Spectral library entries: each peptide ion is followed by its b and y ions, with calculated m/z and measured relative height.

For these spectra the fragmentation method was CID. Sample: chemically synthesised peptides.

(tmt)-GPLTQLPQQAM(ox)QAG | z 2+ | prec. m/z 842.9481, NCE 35
(1410.761, 10) b11+;
(1263.726, 20) b10+;
(1192.689, 13) b9+;
(1188.568, 7) y11+;
(1087.520, 3) y10+;
(1064.630, 17) b8+;
(959.461, 27) y9+;
(726.435, 100) b5+;
(621.266, 7) y6+;
(598.376, 10) b4+;
(497.328, 10) b3+;
(493.208, 3) y5+;
(422.170, 7) y4+

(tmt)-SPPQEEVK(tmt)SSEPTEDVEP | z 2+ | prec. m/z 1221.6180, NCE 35
(1674.827, 1) y13+;
(1656.885, 9) b11+;
(1545.785, 2) y12+;
(1527.842, 1) b10+;
(1446.716, 2) y11+;
(1353.778, 4) b8+;
(1164.086, 100) b17++;
(1099.565, 30) b16++;
(1089.458, 1) y10+;
(1063.521, 16) y17++;
(1050.031, 79) b15++;
(1014.994, 1) y16++;
(996.520, 5) b7+;
(992.517, 11) b14++;
(927.996, 2) b13++;
(915.394, 1) y8+;
(897.452, 3) b6+;
(828.946, 9) b11++;
(786.352, 3) y7+;
(768.409, 5) b5+;
(764.425, 1) b10++;
(720.909, 2) b9++;
(639.366, 2) b4+

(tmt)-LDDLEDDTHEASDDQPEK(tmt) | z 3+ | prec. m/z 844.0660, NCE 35
(1800.761, 1) b14+;
(1483.675, 1) b11+;
(1412.638, 2) b10+;
(1283.595, 5) b9+;
(1247.595, 14) y9+;
(1146.536, 18) b8+;
(1118.553, 34) y8+;
(1077.961, 10) b17++;
(1047.516, 33) y7+;
(1045.489, 50) b7+;
(1036.958, 5) y16++;
(1013.440, 3) b16++;
(979.445, 15) y15++;
(964.913, 100) b15++;
(960.484, 19) y6+;
(930.462, 24) b6+;
(900.884, 95) b14++;
(858.382, 3) y13++;
(815.435, 24) b5+;
(800.868, 21) y12++;
(785.857, 18) b12++;
(743.355, 46) y11++;
(742.341, 67) b11++;
(730.430, 35) y4+;
(706.823, 54) b10++;
(692.831, 15) y10++;
(686.392, 10) b4+;
(642.301, 34) b9++;
(624.301, 3) y9++;
(602.371, 94) y3+;
(573.308, 25) b3+;
(559.780, 2) y8++;
(524.261, 2) y7++;
(505.318, 6) y2+;
(458.281, 11) b2+;
(376.276, 22) y1+;
(343.254, 2) b1+

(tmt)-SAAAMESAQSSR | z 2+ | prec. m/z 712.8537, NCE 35
(1250.588, 25) b11+;
(1163.556, 28) b10+;
(1108.505, 36) y11+;
(1076.524, 42) b9+;
(1037.468, 56) y10+;
(966.431, 56) y9+;
(948.466, 22) b8+;
(895.394, 36) y8+;
(877.429, 28) b7+;
(790.397, 53) b6+;
(764.353, 17) y7+;
(661.354, 46) b5+;
(635.311, 100) y6+;
(554.756, 24) y11++;
(548.279, 33) y5+;
(530.314, 50) b4+;
(519.238, 1) y10++;
(483.719, 4) y9++;
(477.242, 8) y4+;
(459.276, 44) b3+;
(448.201, 33) y8++;
(388.239, 25) b2+;
(382.680, 8) y7++;
(349.183, 4) y3+;
(318.159, 6) y6++;
(317.202, 32) b1+;
(262.151, 39) y2+